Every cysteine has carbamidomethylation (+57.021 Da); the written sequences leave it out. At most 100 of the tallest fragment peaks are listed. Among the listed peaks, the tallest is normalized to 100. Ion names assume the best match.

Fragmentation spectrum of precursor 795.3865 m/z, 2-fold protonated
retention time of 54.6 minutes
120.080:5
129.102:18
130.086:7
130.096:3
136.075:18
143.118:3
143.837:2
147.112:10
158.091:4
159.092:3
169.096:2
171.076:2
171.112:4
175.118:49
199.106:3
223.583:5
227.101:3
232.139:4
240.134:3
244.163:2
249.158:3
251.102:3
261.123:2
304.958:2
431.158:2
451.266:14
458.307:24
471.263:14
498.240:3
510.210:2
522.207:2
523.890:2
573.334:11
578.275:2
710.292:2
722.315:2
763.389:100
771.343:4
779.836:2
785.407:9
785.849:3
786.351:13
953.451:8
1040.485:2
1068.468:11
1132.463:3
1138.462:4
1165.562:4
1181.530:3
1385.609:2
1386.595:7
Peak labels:
- y1 +R, 175.118
- y2 +G, 232.139
- y4 +LI, 458.307
- y5 +D, 573.334
- y7 +PD, 785.407
- y8²⁺ +R, 471.263
- b9, 1132.463
- y1-NH3, 158.091
- b8-CH4SO, 953.451
- b9-CH4SO, 1068.468
- precursor-CH4SO²⁺, 763.389
- Imm-W, 159.092
Potential peptides: {"LSM[Oxidation]WDRPDDLIGR": 0.98}
Modifications: oxidation on M3 | Chemical formula: C68H108N20O22S | Calculated monoisotopic mass: 1588.7668 Da | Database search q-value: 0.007 | Protein's organism: Mus musculus | Stretches of unproven order: L1-D5, P7-D8

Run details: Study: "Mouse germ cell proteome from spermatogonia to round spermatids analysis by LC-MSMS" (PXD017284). Organism(s): Mus musculus. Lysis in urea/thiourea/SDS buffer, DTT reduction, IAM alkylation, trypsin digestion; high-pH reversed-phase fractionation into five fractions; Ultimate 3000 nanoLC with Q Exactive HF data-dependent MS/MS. Recorded for this sample: material: male germ cells; fraction: fraction 3. The digesting enzyme was trypsin. Fragmentation was carried out by HCD, with Q Exactive HF as the instrument.